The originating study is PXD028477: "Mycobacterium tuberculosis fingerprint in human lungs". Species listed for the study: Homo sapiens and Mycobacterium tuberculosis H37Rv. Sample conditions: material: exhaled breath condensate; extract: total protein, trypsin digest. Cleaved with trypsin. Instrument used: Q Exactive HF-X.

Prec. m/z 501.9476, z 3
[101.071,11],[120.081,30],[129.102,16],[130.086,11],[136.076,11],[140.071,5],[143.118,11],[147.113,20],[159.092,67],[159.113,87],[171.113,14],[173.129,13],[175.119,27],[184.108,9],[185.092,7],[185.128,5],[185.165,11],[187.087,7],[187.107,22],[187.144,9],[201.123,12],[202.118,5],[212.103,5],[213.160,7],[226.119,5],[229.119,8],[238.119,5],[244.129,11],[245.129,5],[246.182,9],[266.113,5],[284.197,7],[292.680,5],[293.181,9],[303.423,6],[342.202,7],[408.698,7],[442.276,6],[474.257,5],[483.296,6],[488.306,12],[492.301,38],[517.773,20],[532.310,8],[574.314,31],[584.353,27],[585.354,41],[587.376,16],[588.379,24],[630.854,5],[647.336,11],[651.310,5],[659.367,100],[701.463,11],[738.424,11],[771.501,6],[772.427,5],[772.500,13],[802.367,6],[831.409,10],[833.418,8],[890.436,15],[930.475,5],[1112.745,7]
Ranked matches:
- SVGLLSVGAYRPER, probability 90%
PTMs: none
Formula: C66H110N20O20
Monoisotopic mass: 1502.8205 Da
Backbone bonds with an ion: 6 of 13
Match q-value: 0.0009
Protein's organism: Mycobacterium tuberculosis
Precursor neutral mass: 1502.821 Da
Fragment matches: 659.367 -> y12^2, 159.113 -> a2, 574.314 -> y10^2, 175.119 -> y1, 187.107 -> b2, 517.773 -> y9^2, 136.076 -> imm. Y, 244.129 -> b3, 831.409 -> y7-NH3, 284.197 -> internal GLL, 226.119 -> b3-H2O, 630.854 -> y11^2, 930.475 -> y8-NH3, 474.257 -> y8^2